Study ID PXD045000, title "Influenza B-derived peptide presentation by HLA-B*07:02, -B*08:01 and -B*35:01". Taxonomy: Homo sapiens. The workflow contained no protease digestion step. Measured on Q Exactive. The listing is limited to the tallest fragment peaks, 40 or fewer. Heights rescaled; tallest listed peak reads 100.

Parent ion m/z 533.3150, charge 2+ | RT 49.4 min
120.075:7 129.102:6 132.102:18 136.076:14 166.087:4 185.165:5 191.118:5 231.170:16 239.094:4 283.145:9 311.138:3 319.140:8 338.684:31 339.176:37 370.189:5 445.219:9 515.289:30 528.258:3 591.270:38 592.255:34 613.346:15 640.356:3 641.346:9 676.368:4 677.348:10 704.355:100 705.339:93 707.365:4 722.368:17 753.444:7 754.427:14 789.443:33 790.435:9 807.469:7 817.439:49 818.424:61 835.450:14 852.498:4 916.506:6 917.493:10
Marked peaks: 132.102 [y1], 231.170 [y2], 445.219 [b4-17], 591.270 [b5-18], 592.255 [b5-17], 704.355 [b6-18], 705.339 [b6-17], 722.368 [b6], 817.439 [b7-18], 818.424 [b7-17], 835.450 [b7], 916.506 [b8-18], 917.493 [b8-17]
Candidate peptides: {"QPVHM[+15.9949]ILVL": "90%"}
Mods: oxidation on M5
Elemental formula: C49H84N12O12S
Theoretical neutral mass: 1064.6052 Da
Precursor mass error: +9.6 ppm
Cleavages seen: 3 of 8
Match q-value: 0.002
Organism: Homo sapiens
Observed mass: 1064.615 Da
Order not fixed by the main ion series: Q1-I6